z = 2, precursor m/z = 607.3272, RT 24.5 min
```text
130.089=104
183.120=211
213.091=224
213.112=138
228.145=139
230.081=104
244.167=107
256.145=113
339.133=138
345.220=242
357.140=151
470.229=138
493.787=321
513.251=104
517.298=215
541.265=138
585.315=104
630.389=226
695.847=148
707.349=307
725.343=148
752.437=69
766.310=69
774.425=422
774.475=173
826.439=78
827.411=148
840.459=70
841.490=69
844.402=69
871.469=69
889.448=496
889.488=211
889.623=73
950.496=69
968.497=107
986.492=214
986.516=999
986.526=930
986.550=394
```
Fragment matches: 244.167: y2 +PK, 345.220: y3 +T, 517.298: y5 +AT, 630.389: y6 +L, 774.425: y8 +GS, 889.448: y9 +D, 986.516: y10 +P, 130.089: y1-NH3, 871.469: y9-H2O, 968.497: y10-H2O, 357.140: internal PDGS, 470.229: internal PDGSL, 541.265: internal PDGSLA
Best hit: GAVPDGSLATTPK
How sure: near certain
Elemental formula: C52H88N14O19; Calculated monoisotopic mass: 1212.6350 Da; Mass error: +4.0 ppm; Matched intensity: 41%; Cleavages seen: 7 of 12; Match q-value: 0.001; Observed mass: 1212.640 Da; Order taken from the database: G1-V3, G6-S7, A9-T10, P12-K13

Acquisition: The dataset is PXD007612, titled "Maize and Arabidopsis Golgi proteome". The study covers Arabidopsis thaliana and Zea mays. The enzyme used for digestion was trypsin. Instrument: TripleTOF 5600.